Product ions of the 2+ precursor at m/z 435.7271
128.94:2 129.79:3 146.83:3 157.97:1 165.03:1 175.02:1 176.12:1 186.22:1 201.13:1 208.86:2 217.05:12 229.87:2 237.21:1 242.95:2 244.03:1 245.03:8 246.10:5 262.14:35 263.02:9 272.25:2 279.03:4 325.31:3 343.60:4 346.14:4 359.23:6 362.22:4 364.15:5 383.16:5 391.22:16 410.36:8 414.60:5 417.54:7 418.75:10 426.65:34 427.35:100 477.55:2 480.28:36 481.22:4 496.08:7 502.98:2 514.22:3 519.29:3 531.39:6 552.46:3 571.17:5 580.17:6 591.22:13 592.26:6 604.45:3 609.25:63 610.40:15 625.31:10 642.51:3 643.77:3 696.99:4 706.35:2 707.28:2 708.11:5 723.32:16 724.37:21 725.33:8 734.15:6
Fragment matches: none
Possible identities: unidentified
Precursor neutral mass: 869.440 Da

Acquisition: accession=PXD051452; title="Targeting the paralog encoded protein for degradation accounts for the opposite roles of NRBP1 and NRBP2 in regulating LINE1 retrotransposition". The biological source of the sample is Homo sapiens. Sample conditions: strain: MCF-7; material: cells; extract: immunoprecipitate, in-gel trypsin digest. Proteins were cut into peptides with trypsin. Low-resolution MS/MS; allow 0.5 m/z on fragment masses.